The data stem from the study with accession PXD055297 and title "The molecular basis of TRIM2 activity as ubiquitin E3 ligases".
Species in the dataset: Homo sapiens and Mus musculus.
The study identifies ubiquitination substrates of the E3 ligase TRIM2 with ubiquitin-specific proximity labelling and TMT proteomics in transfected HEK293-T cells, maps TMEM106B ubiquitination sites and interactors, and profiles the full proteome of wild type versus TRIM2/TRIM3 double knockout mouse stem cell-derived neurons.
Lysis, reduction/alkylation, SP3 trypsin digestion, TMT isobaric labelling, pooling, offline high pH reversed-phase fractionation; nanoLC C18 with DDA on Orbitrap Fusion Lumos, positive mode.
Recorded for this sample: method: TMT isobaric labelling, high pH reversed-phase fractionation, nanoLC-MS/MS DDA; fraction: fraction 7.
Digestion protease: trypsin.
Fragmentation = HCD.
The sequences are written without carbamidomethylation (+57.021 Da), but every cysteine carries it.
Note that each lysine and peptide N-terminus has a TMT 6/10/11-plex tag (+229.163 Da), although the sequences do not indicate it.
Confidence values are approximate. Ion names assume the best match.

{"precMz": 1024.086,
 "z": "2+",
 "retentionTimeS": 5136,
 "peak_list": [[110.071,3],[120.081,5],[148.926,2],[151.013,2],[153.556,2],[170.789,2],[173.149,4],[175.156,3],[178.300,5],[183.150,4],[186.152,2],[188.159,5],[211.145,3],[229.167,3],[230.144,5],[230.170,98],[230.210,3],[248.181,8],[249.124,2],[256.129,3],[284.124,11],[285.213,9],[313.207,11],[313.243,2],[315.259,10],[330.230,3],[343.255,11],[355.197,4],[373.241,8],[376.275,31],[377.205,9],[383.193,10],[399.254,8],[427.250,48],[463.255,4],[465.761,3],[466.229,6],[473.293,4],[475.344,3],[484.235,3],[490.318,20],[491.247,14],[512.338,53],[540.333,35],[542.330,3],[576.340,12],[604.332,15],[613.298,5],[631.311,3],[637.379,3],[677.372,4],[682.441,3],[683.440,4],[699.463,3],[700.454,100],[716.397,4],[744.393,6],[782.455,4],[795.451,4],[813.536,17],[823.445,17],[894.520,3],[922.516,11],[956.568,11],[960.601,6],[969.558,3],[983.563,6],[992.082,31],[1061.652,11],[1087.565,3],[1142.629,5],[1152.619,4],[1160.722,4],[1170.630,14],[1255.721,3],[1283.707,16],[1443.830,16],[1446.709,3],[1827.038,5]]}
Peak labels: 376.275 = y1, 490.318 = y2, 700.454 = y4, 813.536 = y5, 960.601 = y6, 1061.652 = y7, 1160.722 = y8, 1443.830 = y11, 377.205 = b1, 491.247 = b2, 604.332 = b3, 1087.565 = b8, 473.293 = y2-17, 682.441 = y4-18, 427.250 = b2-64, 540.333 = b3-64, 823.445 = b6-64, 922.516 = b7-64, 1170.630 = b9-64, 463.255 = a2, 576.340 = a3, 992.082 = precursor-64^2, 284.124 = int PGE, 383.193 = int PGEV, 484.235 = int PGEVT, 631.311 = int PGEVTF, 120.081 = imm(F), 230.170 = intact tag
Call: M(+15.99)NLPGEVTFLPLNK (firm, 99%)
Chemical formula: C88[13C]8H157N19[15N]2O25S
Theoretical neutral mass: 2046.1589 Da
Neutral mass: 2046.157 Da
Order not shown by the fragments: P4-E6, P11-L12